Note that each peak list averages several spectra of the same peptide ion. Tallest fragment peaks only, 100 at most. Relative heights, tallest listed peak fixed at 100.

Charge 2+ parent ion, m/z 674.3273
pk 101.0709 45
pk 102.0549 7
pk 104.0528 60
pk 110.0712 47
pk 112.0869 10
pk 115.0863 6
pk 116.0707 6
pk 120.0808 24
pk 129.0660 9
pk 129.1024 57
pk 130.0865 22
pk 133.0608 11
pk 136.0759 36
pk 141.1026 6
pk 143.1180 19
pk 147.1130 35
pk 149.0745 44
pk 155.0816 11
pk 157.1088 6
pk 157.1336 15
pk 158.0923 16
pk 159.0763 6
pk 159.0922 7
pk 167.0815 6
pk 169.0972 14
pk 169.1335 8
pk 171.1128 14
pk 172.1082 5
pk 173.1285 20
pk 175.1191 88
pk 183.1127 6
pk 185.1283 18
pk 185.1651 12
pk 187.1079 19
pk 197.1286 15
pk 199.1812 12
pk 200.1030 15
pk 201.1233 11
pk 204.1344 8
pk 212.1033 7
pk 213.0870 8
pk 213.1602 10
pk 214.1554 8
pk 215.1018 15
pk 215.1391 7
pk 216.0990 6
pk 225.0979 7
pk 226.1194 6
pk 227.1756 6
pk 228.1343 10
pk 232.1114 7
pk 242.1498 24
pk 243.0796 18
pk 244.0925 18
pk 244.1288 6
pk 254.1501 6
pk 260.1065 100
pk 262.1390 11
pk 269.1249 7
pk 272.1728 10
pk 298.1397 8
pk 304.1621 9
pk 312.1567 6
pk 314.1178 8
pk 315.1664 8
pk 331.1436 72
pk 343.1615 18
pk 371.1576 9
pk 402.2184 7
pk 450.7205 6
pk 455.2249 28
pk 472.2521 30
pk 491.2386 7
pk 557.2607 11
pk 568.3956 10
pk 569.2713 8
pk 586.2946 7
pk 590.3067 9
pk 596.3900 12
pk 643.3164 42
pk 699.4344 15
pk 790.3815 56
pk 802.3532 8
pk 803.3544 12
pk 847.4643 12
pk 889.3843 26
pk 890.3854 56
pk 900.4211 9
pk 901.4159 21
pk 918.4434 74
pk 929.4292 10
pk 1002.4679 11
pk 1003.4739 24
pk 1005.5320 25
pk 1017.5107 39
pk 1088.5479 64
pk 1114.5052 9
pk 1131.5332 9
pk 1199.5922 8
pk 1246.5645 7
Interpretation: MQAVQFGNPAER
Confidence in the match: 99%
Could also be: none found
Mods: none; Elemental formula: C57H90N18O18S; Organism: Escherichia coli; Order taken from the database: M1-Q2, P9-A10
What each peak is: 101.0709 = imm Q | 102.0549 = imm E | 104.0528 = imm M | 112.0869 = imm R-NH3 | 120.0808 = imm F | 141.1026 = internal-PA-CO | 143.1180 = internal-AV-CO | 157.1088 = y1-H2O | 158.0923 = y1-NH3 | 169.0972 = internal-PA | 171.1128 = internal-AV | 172.1082 = internal-QA-CO | 175.1191 = y1 | 200.1030 = internal-QA | 212.1033 = internal-NP | 228.1343 = internal-VQ | 232.1114 = a2 | 243.0796 = b2-NH3 | 260.1065 = b2 | 269.1249 = internal-GNP | 298.1397 = internal-PAE | 304.1621 = y2 | 314.1178 = b3-NH3 | 331.1436 = b3 | 450.7205 = y8-H2O 2+ | 455.2249 = y4-NH3 | 472.2521 = y4 | 569.2713 = y5-NH3 | 586.2946 = y5 | 643.3164 = y6 | 790.3815 = y7 | 901.4159 = y8-NH3 | 918.4434 = y8 | 1017.5107 = y9 | 1088.5479 = y10 | 1199.5922 = y11-NH3

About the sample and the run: Source species: Escherichia coli. Dissociation method: HCD.